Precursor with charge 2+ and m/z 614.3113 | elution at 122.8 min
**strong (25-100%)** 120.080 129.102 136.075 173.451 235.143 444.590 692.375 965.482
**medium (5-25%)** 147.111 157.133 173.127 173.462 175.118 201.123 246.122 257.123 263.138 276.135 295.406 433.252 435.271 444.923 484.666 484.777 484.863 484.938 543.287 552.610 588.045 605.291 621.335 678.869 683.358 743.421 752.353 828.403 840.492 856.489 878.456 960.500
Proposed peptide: YVSWAADFLR
Reliability: high
PTMs: none; Elemental formula: C59H82N14O15; Calculated monoisotopic mass: 1226.6084 Da; Intensity explained: 48%; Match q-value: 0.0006; Taxon: Enterocloster hominis; Residues whose order the peaks leave open: Y1-V2, A6-D7, F8-L9
Identified fragments: 120.080 Imm-F, 136.075 Imm-Y, 175.118 y1, 235.143 a2, 263.138 b2, 435.271 y3, 621.335 y5, 692.375 y6, 878.456 y7, 965.482 y8

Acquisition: Enzyme: trypsin. Spectrometer: Orbitrap Fusion.